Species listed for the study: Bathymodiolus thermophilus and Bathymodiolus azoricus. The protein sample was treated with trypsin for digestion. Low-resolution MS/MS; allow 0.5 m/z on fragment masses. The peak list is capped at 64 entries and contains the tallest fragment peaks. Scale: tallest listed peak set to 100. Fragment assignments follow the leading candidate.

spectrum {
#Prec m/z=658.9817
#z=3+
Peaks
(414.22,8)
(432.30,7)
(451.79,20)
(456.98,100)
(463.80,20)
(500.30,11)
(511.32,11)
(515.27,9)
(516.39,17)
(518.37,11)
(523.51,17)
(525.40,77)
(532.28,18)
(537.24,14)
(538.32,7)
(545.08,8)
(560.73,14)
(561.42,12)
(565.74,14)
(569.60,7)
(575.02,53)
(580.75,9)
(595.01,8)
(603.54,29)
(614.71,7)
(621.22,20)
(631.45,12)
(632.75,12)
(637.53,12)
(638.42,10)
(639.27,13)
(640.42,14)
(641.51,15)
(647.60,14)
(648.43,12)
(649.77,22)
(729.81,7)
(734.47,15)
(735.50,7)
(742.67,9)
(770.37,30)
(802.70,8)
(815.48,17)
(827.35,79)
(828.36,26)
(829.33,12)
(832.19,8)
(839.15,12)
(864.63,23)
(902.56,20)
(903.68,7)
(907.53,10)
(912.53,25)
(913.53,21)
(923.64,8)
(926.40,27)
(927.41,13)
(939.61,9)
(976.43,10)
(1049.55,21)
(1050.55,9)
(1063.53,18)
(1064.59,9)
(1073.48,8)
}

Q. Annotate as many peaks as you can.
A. y7 827.35, b10^2 525.40, b11^2 575.02, y6 770.37, b12^2 603.54, y8 926.40, y7 M+1 828.36, b16^2 864.63, b10 1049.55, b9^2 451.79, b9 902.56, b7 734.47, y9^2 537.24, y5 639.27, y8 M+1 927.41, b14^2 742.67, y17^2 939.61, b10 M+1 1050.55, y7^2 414.22, y9 1073.48, b9 M+1 903.68

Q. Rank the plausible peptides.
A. PTIGHLDPAFVGMM(+15.99)DETK [probable]; PTIGHLDPAFVGM(+15.99)MDETK [unlikely]

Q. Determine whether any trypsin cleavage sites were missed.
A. Missed sites: 0.

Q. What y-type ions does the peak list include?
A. y5, y6, y7, y8, y9 and y17.